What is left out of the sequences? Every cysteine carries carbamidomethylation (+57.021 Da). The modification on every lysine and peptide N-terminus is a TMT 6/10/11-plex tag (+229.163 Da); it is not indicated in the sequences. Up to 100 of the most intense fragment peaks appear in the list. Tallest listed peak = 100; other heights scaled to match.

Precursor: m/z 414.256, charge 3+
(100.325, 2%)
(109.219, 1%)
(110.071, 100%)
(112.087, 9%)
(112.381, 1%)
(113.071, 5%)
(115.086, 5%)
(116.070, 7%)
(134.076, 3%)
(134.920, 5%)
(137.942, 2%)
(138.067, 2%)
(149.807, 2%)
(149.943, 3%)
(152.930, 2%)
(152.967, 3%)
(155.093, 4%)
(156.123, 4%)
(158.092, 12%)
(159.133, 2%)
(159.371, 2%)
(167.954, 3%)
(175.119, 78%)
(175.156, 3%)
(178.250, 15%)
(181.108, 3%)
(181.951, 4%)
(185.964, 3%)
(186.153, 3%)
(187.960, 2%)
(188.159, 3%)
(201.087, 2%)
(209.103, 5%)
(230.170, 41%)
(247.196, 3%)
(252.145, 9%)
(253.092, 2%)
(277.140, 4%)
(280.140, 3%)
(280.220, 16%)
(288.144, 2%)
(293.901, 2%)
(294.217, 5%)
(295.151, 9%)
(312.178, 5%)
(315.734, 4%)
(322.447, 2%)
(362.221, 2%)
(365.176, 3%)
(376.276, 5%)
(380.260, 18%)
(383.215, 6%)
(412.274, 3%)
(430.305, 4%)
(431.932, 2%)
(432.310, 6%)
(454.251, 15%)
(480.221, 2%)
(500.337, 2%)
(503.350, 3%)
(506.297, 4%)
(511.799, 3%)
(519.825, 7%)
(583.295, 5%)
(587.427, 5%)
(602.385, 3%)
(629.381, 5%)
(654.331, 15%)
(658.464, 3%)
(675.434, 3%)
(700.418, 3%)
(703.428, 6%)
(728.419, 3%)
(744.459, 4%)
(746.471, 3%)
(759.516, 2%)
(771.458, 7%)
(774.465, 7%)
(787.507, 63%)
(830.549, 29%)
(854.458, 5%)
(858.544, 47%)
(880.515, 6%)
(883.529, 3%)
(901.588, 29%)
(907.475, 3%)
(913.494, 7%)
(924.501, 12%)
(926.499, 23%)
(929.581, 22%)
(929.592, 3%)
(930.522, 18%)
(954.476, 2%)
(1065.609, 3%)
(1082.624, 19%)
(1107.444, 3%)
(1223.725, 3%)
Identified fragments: 175.119 -> y1, 312.178 -> y2, 383.215 -> y3, 454.251 -> y4, 583.295 -> y5, 654.331 -> y6, 587.427 -> b1, 294.217 -> b1²⁺, 658.464 -> b2, 787.507 -> b3, 858.544 -> b4, 929.581 -> b5, 158.092 -> y1-NH3, 295.151 -> y2-NH3, 759.516 -> a3, 830.549 -> a4, 901.588 -> a5, 181.108 -> int(AH-CO), 201.087 -> int(AE), 209.103 -> int(AH), 280.140 -> int(AAH), 110.071 -> imm H, 112.087 -> imm R-NH3, 230.170 -> whole tag
Possible sequences:
  KAEAAHR | firm
Molecular formula: C48[13C]8H95N15[15N]2O14 | Calculated mass: 1239.7453 Da | Intensity explained: 59% | Bonds covered: 6 of 6 | Protein's organism: Homo sapiens | Neutral mass: 1239.746 Da | Stretches of unproven order: none

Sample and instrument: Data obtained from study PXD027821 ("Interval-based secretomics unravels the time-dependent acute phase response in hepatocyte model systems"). Origin (species): Homo sapiens. The sample: material: secretome (cell culture supernatant). Protease: trypsin. Spectra from Q Exactive.